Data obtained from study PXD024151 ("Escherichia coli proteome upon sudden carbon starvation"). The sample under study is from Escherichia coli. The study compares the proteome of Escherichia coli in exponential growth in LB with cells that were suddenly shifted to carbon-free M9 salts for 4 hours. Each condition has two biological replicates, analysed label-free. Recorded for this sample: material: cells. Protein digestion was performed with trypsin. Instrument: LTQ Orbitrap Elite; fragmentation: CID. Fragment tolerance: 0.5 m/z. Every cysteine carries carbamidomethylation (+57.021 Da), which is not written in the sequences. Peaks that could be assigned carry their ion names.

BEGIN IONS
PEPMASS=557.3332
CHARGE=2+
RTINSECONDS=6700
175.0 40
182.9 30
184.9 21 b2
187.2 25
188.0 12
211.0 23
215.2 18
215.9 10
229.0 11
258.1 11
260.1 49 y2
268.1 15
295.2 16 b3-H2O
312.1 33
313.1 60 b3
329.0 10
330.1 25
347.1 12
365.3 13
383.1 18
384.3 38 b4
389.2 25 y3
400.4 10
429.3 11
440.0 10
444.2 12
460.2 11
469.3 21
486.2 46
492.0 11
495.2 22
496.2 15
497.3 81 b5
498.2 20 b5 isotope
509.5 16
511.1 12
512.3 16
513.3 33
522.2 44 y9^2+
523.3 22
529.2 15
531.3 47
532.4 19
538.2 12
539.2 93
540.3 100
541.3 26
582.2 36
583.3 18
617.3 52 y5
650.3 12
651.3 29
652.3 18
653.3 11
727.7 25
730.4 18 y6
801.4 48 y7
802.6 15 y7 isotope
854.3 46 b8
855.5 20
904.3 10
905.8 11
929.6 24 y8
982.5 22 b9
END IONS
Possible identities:
1) AIQAIDIEKL - 99%
Theoretical neutral mass: 1112.6441 Da
Matched intensity: 35%
From protein: tRNA-dihydrouridine(16) synthase (dusC, P33371)
Protein positions: 306-315
Organism: Escherichia coli
Measured neutral mass: 1112.652 Da